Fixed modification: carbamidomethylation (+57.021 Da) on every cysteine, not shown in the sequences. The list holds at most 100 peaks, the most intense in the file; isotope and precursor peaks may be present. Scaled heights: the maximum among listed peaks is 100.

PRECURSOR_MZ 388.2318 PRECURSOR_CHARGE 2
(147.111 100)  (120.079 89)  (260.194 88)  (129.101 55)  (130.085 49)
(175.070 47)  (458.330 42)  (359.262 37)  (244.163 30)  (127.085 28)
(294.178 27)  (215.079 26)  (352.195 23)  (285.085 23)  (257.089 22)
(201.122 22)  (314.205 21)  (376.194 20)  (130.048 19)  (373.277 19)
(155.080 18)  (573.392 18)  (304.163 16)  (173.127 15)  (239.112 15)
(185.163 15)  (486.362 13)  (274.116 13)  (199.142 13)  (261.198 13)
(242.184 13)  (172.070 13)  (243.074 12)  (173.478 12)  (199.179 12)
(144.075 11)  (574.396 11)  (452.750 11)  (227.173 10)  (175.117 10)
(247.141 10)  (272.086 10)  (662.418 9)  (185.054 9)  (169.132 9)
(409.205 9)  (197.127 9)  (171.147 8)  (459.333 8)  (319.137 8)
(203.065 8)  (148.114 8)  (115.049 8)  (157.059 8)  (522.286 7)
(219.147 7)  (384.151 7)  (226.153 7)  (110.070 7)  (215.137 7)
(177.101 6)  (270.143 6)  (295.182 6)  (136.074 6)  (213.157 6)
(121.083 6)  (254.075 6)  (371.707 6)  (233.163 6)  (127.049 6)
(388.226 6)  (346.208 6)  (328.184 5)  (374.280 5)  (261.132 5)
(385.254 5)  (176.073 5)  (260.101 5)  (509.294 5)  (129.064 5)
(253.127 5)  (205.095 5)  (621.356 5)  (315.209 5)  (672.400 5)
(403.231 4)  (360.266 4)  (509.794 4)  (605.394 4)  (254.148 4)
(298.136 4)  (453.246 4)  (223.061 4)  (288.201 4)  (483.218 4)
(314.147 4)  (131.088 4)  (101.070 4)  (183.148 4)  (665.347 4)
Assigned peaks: y1+ (147.11), y2+ (260.19), y1-H2O+ (129.10), y1-NH3+ (130.09), a2+ (175.07), internal SLL (314.21), y3+ (373.28), y5+ (573.39), y4+ (486.36), y2+ M+1 (261.20), y2-H2O+ (242.18), y5+ M+1 (574.40), b3-H2O+ (272.09), b2-H2O+ (185.05), b2+ (203.07), y1+ M+1 (148.11), precursor++ (388.23), y3+ M+1 (374.28), a2+ M+1 (176.07), internal SLL M+1 (315.21), y1-NH3+ M+1 (131.09)
Likeliest peptide: DSSLLLK [good]
Modifications: none; Chemical formula: C34H62N8O12; Calculated monoisotopic mass: 774.4487 Da; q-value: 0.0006; Measured neutral mass: 774.449 Da; Order not shown by the fragments: D1-S2

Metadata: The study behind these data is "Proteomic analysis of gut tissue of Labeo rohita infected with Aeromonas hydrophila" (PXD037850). Organism: Labeo rohita. Sample conditions: material: intestine tissue; treatment: vehicle (PBS injection); time: 48 hours post infection. Digested with trypsin. The spectra come from Orbitrap Fusion, and fragmentation was by HCD.